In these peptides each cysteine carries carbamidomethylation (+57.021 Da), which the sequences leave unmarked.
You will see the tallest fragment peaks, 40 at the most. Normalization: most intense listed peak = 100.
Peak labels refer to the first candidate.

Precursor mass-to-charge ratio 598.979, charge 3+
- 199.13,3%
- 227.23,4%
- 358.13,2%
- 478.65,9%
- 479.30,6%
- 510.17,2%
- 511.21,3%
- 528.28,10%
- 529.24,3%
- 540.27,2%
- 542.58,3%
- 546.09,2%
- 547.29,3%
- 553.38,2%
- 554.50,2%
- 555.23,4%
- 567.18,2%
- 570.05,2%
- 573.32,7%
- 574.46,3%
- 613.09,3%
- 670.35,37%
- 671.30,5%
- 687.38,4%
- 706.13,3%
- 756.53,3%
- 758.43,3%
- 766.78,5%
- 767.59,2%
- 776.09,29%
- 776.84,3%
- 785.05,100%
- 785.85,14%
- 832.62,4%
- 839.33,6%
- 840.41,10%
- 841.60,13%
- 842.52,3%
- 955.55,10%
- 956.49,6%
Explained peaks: 573.32: y5, 687.38: y6, 758.43: y7, 478.65: y9^2, 756.53: y14^2, 785.05: y15^2, 841.60: y16^2, 227.23: b2, 839.33: b8, 670.35: y6-NH3, 199.13: a2, 574.46: y5 M+1, 671.30: y6-NH3 M+1
Likeliest peptide: ILGTSHTEPTANPTEVK (prob. 99%)
PTMs: none; Molecular formula: C77H127N21O28; Theoretical neutral mass: 1793.9159 Da; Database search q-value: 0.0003; Order not shown by the fragments: T4-E8, P9-T10, P13-K17

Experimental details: organism=Trypanosoma cruzi Dm28c. Proteolysis: trypsin. Analysis was carried out on LTQ Orbitrap XL ETD. Fragments were measured at unit resolution, so match them within 0.5 m/z.